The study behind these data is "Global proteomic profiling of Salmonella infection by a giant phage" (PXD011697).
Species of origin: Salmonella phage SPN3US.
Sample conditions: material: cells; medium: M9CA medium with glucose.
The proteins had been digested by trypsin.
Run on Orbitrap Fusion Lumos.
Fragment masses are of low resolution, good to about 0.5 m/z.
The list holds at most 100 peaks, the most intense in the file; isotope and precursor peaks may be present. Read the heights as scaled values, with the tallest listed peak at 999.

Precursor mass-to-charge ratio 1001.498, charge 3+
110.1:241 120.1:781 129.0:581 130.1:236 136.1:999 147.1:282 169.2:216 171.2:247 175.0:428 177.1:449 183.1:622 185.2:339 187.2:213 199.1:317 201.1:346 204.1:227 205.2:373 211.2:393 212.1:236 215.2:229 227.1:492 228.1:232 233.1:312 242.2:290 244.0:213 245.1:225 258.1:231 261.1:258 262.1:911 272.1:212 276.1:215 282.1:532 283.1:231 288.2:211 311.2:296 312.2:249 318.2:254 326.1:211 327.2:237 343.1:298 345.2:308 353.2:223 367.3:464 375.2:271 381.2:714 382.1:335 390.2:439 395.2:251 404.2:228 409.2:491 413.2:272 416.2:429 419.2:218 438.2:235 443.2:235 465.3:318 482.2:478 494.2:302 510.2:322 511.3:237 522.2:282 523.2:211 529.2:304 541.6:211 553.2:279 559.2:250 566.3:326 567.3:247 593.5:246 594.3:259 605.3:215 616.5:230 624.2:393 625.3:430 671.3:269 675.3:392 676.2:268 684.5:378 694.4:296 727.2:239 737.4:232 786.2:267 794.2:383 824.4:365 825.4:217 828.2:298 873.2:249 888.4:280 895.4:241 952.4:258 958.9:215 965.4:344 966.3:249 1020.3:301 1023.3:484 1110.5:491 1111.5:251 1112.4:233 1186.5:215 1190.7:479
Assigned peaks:
147.1  y1+ +K
204.1  y2+ +G
367.3  y3+ +Y
482.2  y4+ +D
553.2  y5+ +A
624.2  y6+ +A
737.4  y7+ +L
824.4  y8+ +S
895.4  y9+ +A
1023.3  y11+ +GA
1110.5  y12+ +S
171.2  b2+ +VA
242.2  b3+ +A
529.2  b6+ +ESA
559.2  b11++
684.5  b13++ +SY
129.0  y1-H2O+
1186.5  b12-H2O+
343.1  a4+
136.1  immonium Y
825.4  y8+ M+1
1111.5  y12+ M+1
Peptide call: VAAESAKPEYASYMPIAISGAASLAADYGK
Confidence: firm, 99%
Formula: C134H208N32O44S
Calculated mass: 3001.4743 Da
Backbone bonds with an ion: 16 of 29
Neutral mass: 3001.472 Da
Residues whose order the peaks leave open: V1-A2, E4-A6, K7-A11, S12-Y13, M14-I18, G20-A21